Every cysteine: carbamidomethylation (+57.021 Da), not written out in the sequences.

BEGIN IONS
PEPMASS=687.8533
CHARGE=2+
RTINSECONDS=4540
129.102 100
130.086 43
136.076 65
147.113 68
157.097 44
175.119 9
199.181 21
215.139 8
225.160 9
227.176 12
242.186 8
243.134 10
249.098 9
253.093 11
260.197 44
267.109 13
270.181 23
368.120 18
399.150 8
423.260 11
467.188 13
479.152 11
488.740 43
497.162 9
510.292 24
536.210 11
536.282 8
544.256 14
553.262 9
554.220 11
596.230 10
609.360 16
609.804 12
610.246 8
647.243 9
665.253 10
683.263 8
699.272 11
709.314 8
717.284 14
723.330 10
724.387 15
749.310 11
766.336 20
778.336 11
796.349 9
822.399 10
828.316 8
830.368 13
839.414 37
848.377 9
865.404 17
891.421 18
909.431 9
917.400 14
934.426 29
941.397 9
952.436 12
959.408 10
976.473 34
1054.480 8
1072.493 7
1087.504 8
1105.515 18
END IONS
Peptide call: [Carbamyl]-ILEHDDVSYLK
Assignment confidence: 0.99
Alternative assignments: -
Theoretical neutral mass: 1373.6827 Da
Cleavages seen: 10 of 10
Source protein: Ganglioside-induced differentiation-associated protein 1-like 1 (GDAP1L1, Q96MZ0)
Residues: 218-228
Protein's organism: Homo sapiens
Precursor neutral mass: 1373.692 Da
What each peak is: 129.102 a1, 130.086 y1-NH3, 136.076 Imm-Y, 147.113 y1, 157.097 b1, 215.139 internal LE-CO, 242.186 a2, 243.134 internal LE, 249.098 internal EH-H2O, 253.093 internal HD, 260.197 y2, 267.109 internal EH, 270.181 b2, 368.120 internal HDD, 423.260 y3, 467.188 internal HDDV, 488.740 y8²⁺, 497.162 internal EHDD, 510.292 y4, 536.282 b4, 544.256 y9-H2O²⁺, 553.262 y9²⁺, 609.360 y5, 609.804 y10²⁺, 724.387 y6, 766.336 b6, 839.414 y7, 865.404 b7, 934.426 b8-H2O, 952.436 b8, 976.473 y8, 1087.504 y9-H2O, 1105.515 y9

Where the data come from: The sample material stems from Homo sapiens. Sample details: clinical group: histologically normal; time: fetal; material: brain; extract: basic reversed-phase peptide fractionation; method: basic reversed-phase fractionation, LTQ Orbitrap Elite; fraction: 13. The proteins had been digested by trypsin. Note that fragmentation was by HCD.